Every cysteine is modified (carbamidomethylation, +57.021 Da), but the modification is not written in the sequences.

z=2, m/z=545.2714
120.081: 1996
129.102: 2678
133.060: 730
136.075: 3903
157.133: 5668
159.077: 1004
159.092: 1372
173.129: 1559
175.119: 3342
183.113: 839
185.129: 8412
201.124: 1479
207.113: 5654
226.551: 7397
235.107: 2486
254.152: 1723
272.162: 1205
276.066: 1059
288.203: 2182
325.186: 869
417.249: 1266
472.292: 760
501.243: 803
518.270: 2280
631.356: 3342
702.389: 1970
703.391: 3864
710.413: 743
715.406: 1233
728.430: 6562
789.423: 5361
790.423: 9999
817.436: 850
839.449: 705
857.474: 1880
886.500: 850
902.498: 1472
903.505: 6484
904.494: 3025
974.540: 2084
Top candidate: DCVAIAGDLR
Certainty: very likely
Mods: only the fixed ones; Precursor mass error: -0.2 ppm; Intensity explained: 7%; Bonds covered: 4 of 9; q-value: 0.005; Protein match: Proteasome subunit beta (FOMPIDRAFT_158383, S8EP43); Observed mass: 1088.528 Da; Order taken from the database: D1-C2, A4-D8
Peaks accounted for: 175.119 is y1 | 276.066 is b2 | 288.203 is y2 | 715.406 is y7
Probably co-isolated: LALSALNSAAR [z=2] - 185.129 is b2 | 518.270 is y5 | 631.356 is y6 | 702.389 is y7 | 789.423 is y8

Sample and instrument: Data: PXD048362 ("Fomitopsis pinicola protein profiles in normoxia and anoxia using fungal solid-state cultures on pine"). The sample was prepared from Fomitopsis pinicola. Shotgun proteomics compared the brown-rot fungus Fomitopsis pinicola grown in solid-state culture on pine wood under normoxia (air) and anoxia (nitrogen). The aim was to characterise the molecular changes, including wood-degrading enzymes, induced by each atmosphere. The protease here was trypsin. Acquisition was done on Orbitrap Exploris 480.